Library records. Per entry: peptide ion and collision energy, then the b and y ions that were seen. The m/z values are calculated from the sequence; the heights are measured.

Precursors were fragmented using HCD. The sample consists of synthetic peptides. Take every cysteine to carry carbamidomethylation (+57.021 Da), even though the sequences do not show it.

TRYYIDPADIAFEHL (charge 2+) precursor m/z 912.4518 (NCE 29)
258.156,26[b2] 269.161,657[y2] 398.203,158[y3] 545.272,131[y4]
548.259,105[b9^2+] 584.283,26[b4] 604.801,105[b10^2+] 616.309,131[y5]
640.320,105[b11^2+] 697.367,79[b5] 729.393,131[y6] 812.394,999[b6]
844.420,26[y7] 846.904,315[b14^2+] 1012.510,421[y9] 1095.510,342[b9]
1127.537,53[y10] 1208.595,79[b10] 1279.632,184[b11] 1426.700,131[b12]
1555.743,447[b13]

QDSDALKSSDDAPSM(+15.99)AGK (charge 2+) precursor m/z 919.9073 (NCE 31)
147.113,80[y1] 204.134,150[y2] 275.171,390[y3] 446.152,300[b4]
517.189,330[b5] 605.274,140[y12^2+] 606.292,849[y6] 630.273,120[b6]
677.329,919[y7] 697.335,180[y14^2+] 758.368,150[b7] 792.356,360[y8]
798.365,559[y16^2+] 855.878,110[y17^2+] 994.415,370[y10] 1047.459,130[b10]
1081.447,999[y11] 1162.486,170[b11] 1209.542,490[y12] 1322.626,150[y13]

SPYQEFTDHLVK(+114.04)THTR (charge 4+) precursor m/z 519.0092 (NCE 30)
175.119,80[y1] 185.092,370[b2] 276.167,120[y2] 348.155,80[b3]
369.212,230[y8^3+] 378.709,140[y5^2+] 413.226,140[y3] 428.243,230[y6^2+]
441.237,50[y10^3+] 476.214,90[b4] 484.785,190[y7^2+] 490.260,230[y11^3+]
514.273,300[y4] 533.274,180[y12^3+] 553.315,300[y8^2+] 575.960,140[y13^3+]
605.257,70[b5] 610.828,120[y9^2+] 630.315,350[y14^3+] 661.352,370[y10^2+]
662.666,210[y15^3+] 734.886,430[y11^2+] 756.411,270[y5] 799.408,999[y12^2+]
863.437,180[y13^2+]

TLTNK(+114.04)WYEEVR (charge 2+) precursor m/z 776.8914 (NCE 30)
175.119,160[y1] 215.139,270[b2] 274.187,190[y2] 316.187,60[b3]
403.230,120[y3] 430.230,20[b4] 441.211,50[y6^2+] 532.273,250[y4]
562.280,120[y7^2+] 619.302,140[y8^2+] 669.826,320[y9^2+] 672.367,120[b5]
695.336,549[y5] 726.367,50[y10^2+] 858.447,50[b6] 881.415,999[y6]
1021.510,20[b7] 1123.553,300[y7] 1237.596,260[y8] 1338.644,390[y9]

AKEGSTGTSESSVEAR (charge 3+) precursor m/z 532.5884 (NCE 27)
175.119,40[y1] 200.139,120[b2] 237.637,50[y4^2+] 246.156,180[y2]
281.153,40[y5^2+] 324.669,90[y6^2+] 329.182,30[b3] 366.680,30[b8^2+]
375.199,440[y3] 386.203,20[b4] 389.190,20[y7^2+] 410.196,20[b9^2+]
432.707,50[y8^2+] 473.235,30[b5] 474.267,410[y4] 474.717,60[b10^2+]
518.233,60[b11^2+] 561.299,569[y5] 561.749,10[b12^2+] 562.265,10[y11^2+]
574.283,40[b6] 631.305,90[b7] 648.331,999[y6] 698.813,20[y14^2+]
732.352,170[b8] 777.374,240[y7] 819.384,110[b9] 864.406,170[y8]
948.427,120[b10] 965.453,10[y9] 1035.459,20[b11] 1122.491,30[b12]

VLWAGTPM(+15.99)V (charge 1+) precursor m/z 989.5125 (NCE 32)
213.160,20[b2] 265.122,80[y2] 362.174,999[y3] 399.239,70[b3]
463.222,60[y4] 470.276,40[b4] 527.298,20[b5] 591.281,10[y6]
628.345,50[b6] 777.360,10[y7]

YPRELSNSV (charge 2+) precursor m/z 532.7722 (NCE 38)
118.086,500[y1] 205.118,709[y2] 261.123,60[b2] 273.637,30[b4^2+]
330.179,30[b5^2+] 373.695,20[b6^2+] 417.224,170[b3] 430.717,20[b7^2+]
474.233,40[b8^2+] 519.277,30[y5] 546.267,330[b4] 659.351,350[b5]
746.383,500[b6] 804.421,70[y7] 860.426,999[b7] 901.474,300[y8]
947.458,150[b8]